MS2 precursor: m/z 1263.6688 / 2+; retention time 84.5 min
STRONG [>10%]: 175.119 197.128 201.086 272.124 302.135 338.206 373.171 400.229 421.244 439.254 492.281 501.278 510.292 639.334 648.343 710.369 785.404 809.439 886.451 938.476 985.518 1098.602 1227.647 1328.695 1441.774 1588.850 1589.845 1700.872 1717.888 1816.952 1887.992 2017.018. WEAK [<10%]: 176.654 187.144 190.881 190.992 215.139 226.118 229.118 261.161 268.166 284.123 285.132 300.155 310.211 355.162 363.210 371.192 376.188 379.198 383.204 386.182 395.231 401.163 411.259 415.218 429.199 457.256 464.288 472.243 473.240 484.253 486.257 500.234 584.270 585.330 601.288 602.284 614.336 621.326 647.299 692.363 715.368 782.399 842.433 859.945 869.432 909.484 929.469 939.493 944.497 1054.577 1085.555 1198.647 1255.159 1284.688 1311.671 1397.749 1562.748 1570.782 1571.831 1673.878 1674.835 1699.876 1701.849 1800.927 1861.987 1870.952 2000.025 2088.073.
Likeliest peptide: [-17.0265]-QILTAEAVEFLTELVTHFTPQR, very high
Modifications: cyclisation to pyroglutamate on the N-terminus
Molecular formula: C116H180N28O35
Theoretical neutral mass: 2525.3166 Da
Bonds covered: 18 of 21
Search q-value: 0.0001
Source protein: Malate synthase A (aceB, P08997)
Position in protein: 23-44
Observed mass: 2525.323 Da
Fragment ions: b4-H2O (421.244), b5-H2O (492.281), b6 (639.334), b4 (439.254), b7 (710.369), y14 (1717.888), y11 (1328.695), y7 (886.451), y13 isotope (1589.845), b5 (510.292), y3 (400.229), y13 (1588.850), y12 (1441.774), b8 (809.439), internal TAE (302.135), y15 (1816.952), y4 (501.278), y5 (648.343), y8 (985.518), y6 (785.404), y9 (1098.602), internal TAEA (373.171), y10 (1227.647), y16 (1887.992), internal AEA (272.124), b3 (338.206), b9 (938.476), y1 (175.119), y14-NH3 (1700.872), a2 (197.128), internal AE (201.086), y17 (2017.018), b6-H2O (621.326), y3-NH3 (383.204), internal LT (215.139), internal LTAE (415.218), y14-H2O (1699.876), y18 (2088.073), b7-H2O (692.363), internal LT-CO (187.144), internal EAV (300.155), y13-NH3 (1571.831), y11-NH3 (1311.671), internal PQ (226.118), y16++ (944.497), b10 (1085.555), internal AEAV (371.192), y16-NH3 (1870.952), y17-NH3 (2000.025), y7-NH3 (869.432), internal EAVE (429.199), y4-NH3 (484.253), a4 (411.259), internal VE (229.118), internal THF (386.182), p-NH3++ (1255.159), internal FL (261.161), a3 (310.211), internal HF (285.132), internal VEF (376.188), internal TAE-H2O (284.123)

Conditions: The sample originates from Escherichia coli. Proteins were proteolysed with trypsin. Run on Q Exactive, fragmented with HCD.